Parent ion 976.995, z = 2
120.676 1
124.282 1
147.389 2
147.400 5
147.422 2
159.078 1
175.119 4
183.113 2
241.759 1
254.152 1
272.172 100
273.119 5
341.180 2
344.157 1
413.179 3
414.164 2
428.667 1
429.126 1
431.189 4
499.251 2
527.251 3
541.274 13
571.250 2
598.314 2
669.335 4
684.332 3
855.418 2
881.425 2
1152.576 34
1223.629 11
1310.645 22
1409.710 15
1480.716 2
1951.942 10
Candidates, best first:
* ISASNAVSAPLSWQPGDPR, probability 0.99
Molecular formula: C85H133N25O28 | Monoisotopic mass: 1951.9752 Da | Backbone bonds with an ion: 9 of 18 | Order not shown by the fragments: I1-A6, P10-S12, P15-D17
Labelled peaks:
120.676 1 ?
124.282 1 ?
147.389 2 ?
147.400 5 ?
147.422 2 ?
159.078 1 internal SA
175.119 4 y1
183.113 2 b2-18
241.759 1 ?
254.152 1 b3-18
272.172 100 y2
273.119 5 internal ASN
341.180 2 b4-18
344.157 1 internal ASNA
413.179 3 ?
414.164 2 ?
428.667 1 ?
429.126 1 ?
431.189 4 ?
499.251 2 ?
527.251 3 b6-17
541.274 13 y5
571.250 2 ?
598.314 2 ?
669.335 4 y6
684.332 3 ?
855.418 2 y7
881.425 2 b10-17
1152.576 34 y10
1223.629 11 y11
1310.645 22 y12
1409.710 15 y13
1480.716 2 ?
1951.942 10 ?

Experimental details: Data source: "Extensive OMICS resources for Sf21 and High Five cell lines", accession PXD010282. Species in the dataset: Spodoptera frugiperda and Trichoplusia ni. Experimental condition: strain: High Five; material: cells; extract: tryptic peptides, high pH reversed-phase prefractionated; method: MaxQuant Andromeda peak list, HCD FTMS. The sample was digested using trypsin. Fragment m/z values are singly charged equivalents where a charge could be assigned, and as recorded otherwise.